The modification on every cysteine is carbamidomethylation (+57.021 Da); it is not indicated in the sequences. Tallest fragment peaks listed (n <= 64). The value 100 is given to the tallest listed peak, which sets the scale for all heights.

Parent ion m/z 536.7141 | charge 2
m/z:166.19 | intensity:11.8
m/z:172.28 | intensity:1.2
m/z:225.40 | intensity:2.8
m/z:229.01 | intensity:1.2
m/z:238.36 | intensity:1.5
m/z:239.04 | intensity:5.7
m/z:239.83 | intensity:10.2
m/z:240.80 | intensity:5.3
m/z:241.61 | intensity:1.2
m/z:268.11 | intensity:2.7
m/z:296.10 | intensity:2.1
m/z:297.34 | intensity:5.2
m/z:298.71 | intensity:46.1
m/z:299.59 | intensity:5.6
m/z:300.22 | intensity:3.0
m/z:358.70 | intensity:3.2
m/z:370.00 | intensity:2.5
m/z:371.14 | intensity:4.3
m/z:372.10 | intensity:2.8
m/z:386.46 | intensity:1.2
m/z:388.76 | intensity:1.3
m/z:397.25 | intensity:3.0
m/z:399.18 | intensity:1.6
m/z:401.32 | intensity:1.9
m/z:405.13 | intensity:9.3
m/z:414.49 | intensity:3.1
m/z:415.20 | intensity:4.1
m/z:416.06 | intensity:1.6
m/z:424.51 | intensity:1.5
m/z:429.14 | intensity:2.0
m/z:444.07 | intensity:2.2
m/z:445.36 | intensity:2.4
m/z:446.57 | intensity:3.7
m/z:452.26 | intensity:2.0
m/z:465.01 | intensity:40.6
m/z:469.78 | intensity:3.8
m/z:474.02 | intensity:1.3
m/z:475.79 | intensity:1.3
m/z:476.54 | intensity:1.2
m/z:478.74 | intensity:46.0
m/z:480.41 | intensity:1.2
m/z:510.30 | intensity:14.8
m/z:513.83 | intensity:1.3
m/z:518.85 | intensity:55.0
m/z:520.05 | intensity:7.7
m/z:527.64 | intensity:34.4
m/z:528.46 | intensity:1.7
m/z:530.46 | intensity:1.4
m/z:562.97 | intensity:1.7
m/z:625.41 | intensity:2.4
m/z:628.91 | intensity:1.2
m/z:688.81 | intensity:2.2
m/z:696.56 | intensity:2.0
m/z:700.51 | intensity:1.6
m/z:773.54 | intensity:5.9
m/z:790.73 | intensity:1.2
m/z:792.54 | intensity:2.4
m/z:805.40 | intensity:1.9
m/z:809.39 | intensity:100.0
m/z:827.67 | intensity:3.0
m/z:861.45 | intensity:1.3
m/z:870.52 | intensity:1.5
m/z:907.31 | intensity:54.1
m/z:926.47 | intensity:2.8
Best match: IPGLEDS(ph)DF
Probability: 0.99
Close rivals: none found
Molecular formula: C44H66N9O20P
Monoisotopic mass: 1071.4162 Da
Precursor error: -2.4 ppm
Intensity explained: 47%
Precursor neutral mass: 1071.414 Da
Stretches of unproven order: I1-G3, L4-E5, S7-D8
Peaks accounted for: b(8)-H3PO4 809.39, b(8) 907.31, y(4)-H3PO4 465.01, p-H2O++ 527.64, b(5) 510.30, y(1) 166.19, b(3) 268.11, b(6) 625.41, y(8)-H3PO4 861.45

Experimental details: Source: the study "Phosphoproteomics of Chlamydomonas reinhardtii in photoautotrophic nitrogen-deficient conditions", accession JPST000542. Phosphopeptide-enriched digests of Chlamydomonas cells analysed by LC-MS/MS on an LTQ Orbitrap. Recorded for this sample: organism: Chlamydomonas reinhardtii; material: cells; genotype: wild type; medium: photoautotrophic, nitrogen-deficient, air with 5% CO2. Proteolytic enzyme: trypsin. The peptides were measured on LTQ Orbitrap. Expect fragment mass errors of up to 0.5 m/z.